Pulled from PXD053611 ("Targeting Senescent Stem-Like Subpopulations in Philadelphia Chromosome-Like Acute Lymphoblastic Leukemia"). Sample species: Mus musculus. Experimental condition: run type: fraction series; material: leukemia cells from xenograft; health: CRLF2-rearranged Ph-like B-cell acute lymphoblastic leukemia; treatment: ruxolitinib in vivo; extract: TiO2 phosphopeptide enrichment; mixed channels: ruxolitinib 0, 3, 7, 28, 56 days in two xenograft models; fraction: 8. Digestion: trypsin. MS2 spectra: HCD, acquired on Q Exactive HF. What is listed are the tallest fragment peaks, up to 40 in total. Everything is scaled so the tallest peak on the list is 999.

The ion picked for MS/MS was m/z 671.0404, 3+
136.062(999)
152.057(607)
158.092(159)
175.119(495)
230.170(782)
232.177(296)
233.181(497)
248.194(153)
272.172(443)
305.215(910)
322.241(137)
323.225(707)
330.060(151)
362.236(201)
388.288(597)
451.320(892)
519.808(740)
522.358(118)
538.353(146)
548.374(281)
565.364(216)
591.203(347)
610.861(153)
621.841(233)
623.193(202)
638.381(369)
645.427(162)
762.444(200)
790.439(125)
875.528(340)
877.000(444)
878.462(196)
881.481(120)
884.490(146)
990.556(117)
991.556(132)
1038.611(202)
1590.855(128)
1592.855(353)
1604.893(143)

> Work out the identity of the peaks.
305.215 cleaved tag; 451.320 y1; 519.808 b4++; 638.381 p-H3PO4+++; 875.528 y5-H3PO4; 565.364 y2; 1038.611 b4; 362.236 b1; 762.444 y4-H3PO4; 610.861 b6-H3PO4++; 991.556 y6-H3PO4 isotope; 990.556 y6-H3PO4

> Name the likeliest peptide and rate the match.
{"[TMTpro]-GK[TMTpro]EDIS[Phospho]QNK[TMTpro]": "99%"}

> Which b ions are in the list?
b1 and b4.

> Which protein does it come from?
Oxysterol-binding protein-related protein 8 (Osbpl8, B9EJ86), residues 77 to 85.

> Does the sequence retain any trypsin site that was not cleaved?
1 missed, following K2.

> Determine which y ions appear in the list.
y1 and y2.